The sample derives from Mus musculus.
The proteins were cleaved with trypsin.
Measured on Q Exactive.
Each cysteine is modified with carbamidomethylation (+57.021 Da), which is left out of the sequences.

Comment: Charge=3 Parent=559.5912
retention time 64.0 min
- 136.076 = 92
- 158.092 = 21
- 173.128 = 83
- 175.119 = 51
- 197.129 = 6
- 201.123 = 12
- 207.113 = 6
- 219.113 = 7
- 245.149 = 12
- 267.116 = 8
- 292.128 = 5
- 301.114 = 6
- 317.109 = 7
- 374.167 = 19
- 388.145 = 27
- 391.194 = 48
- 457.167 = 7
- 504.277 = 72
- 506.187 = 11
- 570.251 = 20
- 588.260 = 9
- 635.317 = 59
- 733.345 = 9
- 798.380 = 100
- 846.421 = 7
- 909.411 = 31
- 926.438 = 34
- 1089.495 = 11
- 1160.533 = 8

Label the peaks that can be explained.
175.119 y1
391.194 y3
504.277 y4
635.317 y5
798.380 y6
926.438 y7
1089.495 y8
1160.533 y9
201.123 b2
588.260 b6
158.092 y1-NH3
374.167 y3-NH3
909.411 y7-NH3
570.251 b6-H2O
173.128 a2
292.128 int YQ
301.114 int DNA
317.109 int SDN
388.145 int SDNA
136.076 imm Y

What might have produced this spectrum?
SISDNAYQYMLTDR (99%)

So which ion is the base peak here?
It is y6 at m/z 798.380: the last 6 residues (YMLTDR), charge 1+.

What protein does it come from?
Myosin-6 (Myh6, Q02566), residues 156 to 169; it is shared, with other genes numbering 1.

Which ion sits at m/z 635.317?
Identity of m/z 635.317: y5 - the last 5 residues (MLTDR), charge 1+.